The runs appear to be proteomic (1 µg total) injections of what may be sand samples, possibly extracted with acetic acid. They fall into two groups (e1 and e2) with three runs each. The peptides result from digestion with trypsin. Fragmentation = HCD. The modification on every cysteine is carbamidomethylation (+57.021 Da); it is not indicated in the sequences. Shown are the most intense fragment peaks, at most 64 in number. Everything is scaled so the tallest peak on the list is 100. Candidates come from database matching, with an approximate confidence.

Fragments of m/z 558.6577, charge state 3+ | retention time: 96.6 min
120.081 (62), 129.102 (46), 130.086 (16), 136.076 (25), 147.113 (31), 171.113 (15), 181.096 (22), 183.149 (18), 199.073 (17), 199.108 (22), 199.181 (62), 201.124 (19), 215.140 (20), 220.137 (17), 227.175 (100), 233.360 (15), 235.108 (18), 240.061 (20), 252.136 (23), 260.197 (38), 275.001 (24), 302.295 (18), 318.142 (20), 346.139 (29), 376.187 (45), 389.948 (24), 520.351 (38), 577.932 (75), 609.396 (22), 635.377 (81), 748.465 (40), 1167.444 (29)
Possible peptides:
1. LLLPTAEGMIDFILK (confidence 99%)
Modified residues: none
Theoretical neutral mass: 1672.9474 Da
Mass error: +2.3 ppm
Backbone bonds with an ion: 7 of 14
Assigned peaks:
120.081 62 F immonium
129.102 46 y1-H2O+
130.086 16 y1-NH3+
136.076 25 ?
147.113 31 y1+
171.113 15 PT-CO internal
181.096 22 PT-H2O internal
183.149 18 ?
199.073 17 ?
199.108 22 PT internal
199.181 62 a2+
201.124 19 ?
215.140 20 ?
220.137 17 ?
227.175 100 b2+
233.360 15 ?
235.108 18 ?
240.061 20 ?
252.136 23 ?
260.197 38 y2+
275.001 24 ?
302.295 18 ?
318.142 20 ?
346.139 29 ?
376.187 45 IDF internal
389.948 24 ?
520.351 38 y4+
577.932 75 ?
609.396 22 b6+
635.377 81 y5+
748.465 40 y6+
1167.444 29 ?